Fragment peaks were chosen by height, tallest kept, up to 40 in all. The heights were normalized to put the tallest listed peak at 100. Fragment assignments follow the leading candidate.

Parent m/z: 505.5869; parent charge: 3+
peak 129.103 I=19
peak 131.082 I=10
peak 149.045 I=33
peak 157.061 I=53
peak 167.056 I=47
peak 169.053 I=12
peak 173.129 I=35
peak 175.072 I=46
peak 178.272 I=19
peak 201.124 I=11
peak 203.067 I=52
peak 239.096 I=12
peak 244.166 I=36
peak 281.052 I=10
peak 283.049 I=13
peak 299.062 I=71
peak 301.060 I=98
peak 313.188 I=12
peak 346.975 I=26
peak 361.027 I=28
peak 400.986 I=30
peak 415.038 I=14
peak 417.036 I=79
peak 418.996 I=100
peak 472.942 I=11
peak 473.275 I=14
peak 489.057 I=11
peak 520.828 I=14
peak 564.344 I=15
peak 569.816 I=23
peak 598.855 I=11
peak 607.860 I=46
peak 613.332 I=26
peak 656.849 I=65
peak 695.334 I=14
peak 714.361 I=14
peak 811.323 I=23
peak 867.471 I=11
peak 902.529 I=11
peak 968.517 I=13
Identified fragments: 244.166: y2; 867.471: y7; 968.517: y8; 569.816: y10^2; 613.332: y11^2; 656.849: y12^2; 714.361: y13^2; 203.067: b2; 129.103: y1-H2O; 313.188: y3-H3PO4; 520.828: y10-H3PO4^2; 564.344: y11-H3PO4^2; 607.860: y12-H3PO4^2; 175.072: a2
Suggested sequence: SDSSGLTSLKKS[Phospho]PK (confidence 90%) or SDSSGLTS[Phospho]LKKSPK (confidence 5%)
The site of the modification is ambiguous.
Formula: C60H108N17O26P
Cleavages seen: 7 of 13
Observed mass: 1513.739 Da

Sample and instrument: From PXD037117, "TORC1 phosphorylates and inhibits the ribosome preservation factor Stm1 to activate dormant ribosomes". Species listed for the study: Saccharomyces cerevisiae and Homo sapiens. Sample conditions: extract: phosphopeptides (Fe(III)-IMAC enrichment). The data come from Orbitrap Fusion Lumos.